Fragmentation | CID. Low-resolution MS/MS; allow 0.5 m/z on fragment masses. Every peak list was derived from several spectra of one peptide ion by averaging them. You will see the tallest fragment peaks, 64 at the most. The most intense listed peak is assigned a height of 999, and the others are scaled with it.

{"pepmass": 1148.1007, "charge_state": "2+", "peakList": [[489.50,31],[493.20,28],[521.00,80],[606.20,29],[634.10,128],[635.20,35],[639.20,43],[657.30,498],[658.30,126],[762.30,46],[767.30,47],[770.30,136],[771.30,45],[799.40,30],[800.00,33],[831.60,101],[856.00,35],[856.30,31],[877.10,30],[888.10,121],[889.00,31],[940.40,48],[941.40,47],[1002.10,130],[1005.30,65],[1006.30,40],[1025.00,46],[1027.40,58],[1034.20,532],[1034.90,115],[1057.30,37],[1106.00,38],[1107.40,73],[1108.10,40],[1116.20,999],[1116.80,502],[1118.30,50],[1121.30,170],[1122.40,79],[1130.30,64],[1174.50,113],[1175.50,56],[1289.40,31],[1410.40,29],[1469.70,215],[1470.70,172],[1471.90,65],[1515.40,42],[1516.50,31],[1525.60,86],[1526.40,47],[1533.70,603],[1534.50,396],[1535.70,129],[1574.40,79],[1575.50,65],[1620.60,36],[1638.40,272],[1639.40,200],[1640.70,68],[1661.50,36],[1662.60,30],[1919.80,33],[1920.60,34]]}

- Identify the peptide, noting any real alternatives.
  {"LDYELKPM(+15.99)DFSGIIPALQTK": "99%"}

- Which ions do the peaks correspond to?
  493.20 [a_4], 521.00 [b_4], 606.20 [a_5], 634.10 [b_5], 635.20 [b_5 iso1], 639.20 [y_6-H2O], 657.30 [y_6], 658.30 [y_6 iso1], 762.30 [b_6], 767.30 [y_14^2], 770.30 [y_7], 771.30 [y_7 iso1], 831.60 [y_15^2], 888.10 [y_16^2], 940.40 [y_9], 1027.40 [y_10], 1034.20 [y_18^2], 1121.30 [b_9], 1122.40 [b_9 iso1], 1174.50 [y_11], 1175.50 [y_11 iso1], 1289.40 [y_12], 1525.60 [b_13], 1526.40 [b_13 iso1], 1533.70 [y_14], 1534.50 [y_14 iso1], 1620.60 [b_14-H2O], 1638.40 [b_14], 1639.40 [b_14 iso1], 1919.80 [b_17]

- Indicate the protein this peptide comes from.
  Glutamine-binding periplasmic protein (glnH, P0AEQ3), residues 63 to 82.

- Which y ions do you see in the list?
  y6, y7, y9, y10, y11, y12, y14, y15, y16 and y18.

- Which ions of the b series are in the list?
  b4, b5, b6, b9, b13, b14 and b17.

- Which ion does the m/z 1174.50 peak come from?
  m/z 1174.50 is assigned as y_11, that is, the last 11 residues (FSGIIPALQTK), charge 1+.